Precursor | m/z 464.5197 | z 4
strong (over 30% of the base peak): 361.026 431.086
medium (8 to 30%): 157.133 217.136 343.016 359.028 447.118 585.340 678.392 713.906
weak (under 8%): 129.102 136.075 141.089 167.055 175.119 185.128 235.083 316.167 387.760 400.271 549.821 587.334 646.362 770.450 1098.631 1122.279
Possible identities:
- IAMLASVAGKDAAQKPKR (0.99)
Modifications: none
Explained intensity: 25%
Bond coverage: 9 of 17
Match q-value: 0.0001
Explained peaks:
  585.340 y11++
  678.392 y13++
  713.906 y14++
  157.133 a2
  185.128 b2
  549.821 y10++
  316.167 b3
  770.450 y15++
  175.119 y1
  1098.631 y10
  400.271 y3
  587.334 b6

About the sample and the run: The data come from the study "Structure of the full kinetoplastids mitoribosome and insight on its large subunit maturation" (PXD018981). Organisms in this study: Leishmania tarentolae and Trypanosoma cruzi cruzi. Digestion was done with trypsin. The experiment used Q Exactive as its mass spectrometer.